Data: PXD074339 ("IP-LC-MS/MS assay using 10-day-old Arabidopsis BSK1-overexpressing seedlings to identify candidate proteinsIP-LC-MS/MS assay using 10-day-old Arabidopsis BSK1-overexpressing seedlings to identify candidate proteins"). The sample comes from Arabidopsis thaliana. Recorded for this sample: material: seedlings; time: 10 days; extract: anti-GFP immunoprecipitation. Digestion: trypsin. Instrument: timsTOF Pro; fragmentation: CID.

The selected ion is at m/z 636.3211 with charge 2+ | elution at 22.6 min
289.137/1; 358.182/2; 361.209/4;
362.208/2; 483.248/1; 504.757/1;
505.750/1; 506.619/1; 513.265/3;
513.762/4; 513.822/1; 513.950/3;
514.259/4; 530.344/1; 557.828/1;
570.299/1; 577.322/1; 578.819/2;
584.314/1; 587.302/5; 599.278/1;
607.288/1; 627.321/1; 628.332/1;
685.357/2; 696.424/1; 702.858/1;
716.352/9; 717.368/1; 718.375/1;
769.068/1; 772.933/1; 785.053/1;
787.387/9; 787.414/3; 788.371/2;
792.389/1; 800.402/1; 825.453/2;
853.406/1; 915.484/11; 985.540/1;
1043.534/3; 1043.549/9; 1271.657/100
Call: DIQKAEPEWR (prob. 99%)
Modifications: none; Formula: C56H86N16O18; Calculated monoisotopic mass: 1270.6306 Da; Precursor mass error: -2.3 ppm; Matched intensity: 76%; Bonds covered: 7 of 9; Neutral mass: 1270.628 Da; Order not fixed by the main ion series: P7-E8, W9-R10
Marked peaks:
* 1271.657 = parent
* 915.484 = y7
* 787.387 = y6
* 716.352 = y5
* 587.302 = y4
* 514.259 = y8-NH3++ iso1
* 361.209 = y2
* 513.762 = y8-NH3++
* 1043.534 = y8
* 513.265 = y8-H2O++
* 685.357 = b6
* 578.819 = y9++
* 570.299 = y9-NH3++
* 627.321 = parent-H2O++